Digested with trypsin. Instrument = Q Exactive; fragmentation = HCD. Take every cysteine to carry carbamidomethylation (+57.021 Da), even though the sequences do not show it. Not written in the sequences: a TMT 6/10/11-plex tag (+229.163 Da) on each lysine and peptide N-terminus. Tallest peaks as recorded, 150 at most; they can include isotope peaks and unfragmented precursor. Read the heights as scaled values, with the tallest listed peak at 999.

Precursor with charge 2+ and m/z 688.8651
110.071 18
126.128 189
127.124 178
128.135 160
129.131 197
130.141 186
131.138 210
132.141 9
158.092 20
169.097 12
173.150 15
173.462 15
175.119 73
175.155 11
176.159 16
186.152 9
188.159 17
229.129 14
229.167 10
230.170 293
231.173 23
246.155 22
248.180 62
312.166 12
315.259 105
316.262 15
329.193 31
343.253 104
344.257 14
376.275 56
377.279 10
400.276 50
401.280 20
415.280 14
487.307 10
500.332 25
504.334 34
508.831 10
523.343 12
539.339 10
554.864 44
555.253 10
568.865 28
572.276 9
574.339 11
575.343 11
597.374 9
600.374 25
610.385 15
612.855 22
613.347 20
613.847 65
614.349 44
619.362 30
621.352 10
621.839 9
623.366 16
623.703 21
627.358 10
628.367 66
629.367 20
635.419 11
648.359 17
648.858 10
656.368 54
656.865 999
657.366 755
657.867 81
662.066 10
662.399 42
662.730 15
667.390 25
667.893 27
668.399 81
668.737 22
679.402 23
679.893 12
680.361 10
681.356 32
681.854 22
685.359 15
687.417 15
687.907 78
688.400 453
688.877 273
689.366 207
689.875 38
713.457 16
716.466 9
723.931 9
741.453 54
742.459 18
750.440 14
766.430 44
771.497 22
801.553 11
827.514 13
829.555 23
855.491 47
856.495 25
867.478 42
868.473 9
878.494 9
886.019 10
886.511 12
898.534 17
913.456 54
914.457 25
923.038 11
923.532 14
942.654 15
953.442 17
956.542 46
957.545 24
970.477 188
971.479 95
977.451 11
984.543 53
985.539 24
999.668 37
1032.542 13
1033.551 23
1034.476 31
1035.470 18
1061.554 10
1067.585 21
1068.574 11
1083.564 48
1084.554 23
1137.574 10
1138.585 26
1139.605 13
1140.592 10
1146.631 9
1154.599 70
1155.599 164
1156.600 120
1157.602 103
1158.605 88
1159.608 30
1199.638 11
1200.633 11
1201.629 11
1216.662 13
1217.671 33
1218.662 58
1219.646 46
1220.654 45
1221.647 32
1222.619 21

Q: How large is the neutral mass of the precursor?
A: 1375.716 Da, where the mass equals 2 times (m/z − 1.00728).

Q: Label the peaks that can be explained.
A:
126.128 tag reporter
127.124 tag reporter
128.135 tag reporter
129.131 tag reporter
130.141 tag reporter
131.138 tag reporter
132.141 tag reporter M+1
158.092 y1-NH3
175.119 y1
229.129 y2-NH3
230.170 cleaved tag
231.173 cleaved tag M+1
246.155 y2
315.259 a1
316.262 a1 M+1
329.193 y3-CH4SO
343.253 b1
344.257 b1 M+1
400.276 b2
401.280 b2 M+1
572.276 y5-CH4SO
600.374 a4
628.367 b4
629.367 b4 M+1
656.865 precursor-CH4SO(2+)
657.366 precursor-CH4SO(2+) M+1
657.867 precursor-CH4SO(2+) M+2
685.359 y6-CH4SO
713.457 a5
741.453 b5
742.459 b5 M+1
855.491 b6
856.495 b6 M+1
913.456 y8-CH4SO
914.457 y8-CH4SO M+1
956.542 a7
957.545 a7 M+1
970.477 y9-CH4SO
971.479 y9-CH4SO M+1
977.451 y8
984.543 b7
985.539 b7 M+1
1034.476 y9
1035.470 y9 M+1

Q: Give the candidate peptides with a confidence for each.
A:
#1 IGPMLNEM(+15.99)AR (confident, 99%)

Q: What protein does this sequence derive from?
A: GDSL esterase/lipase 22 (GLL22, Q1H583), residues 244 to 253; number of other genes with the same peptide: 3.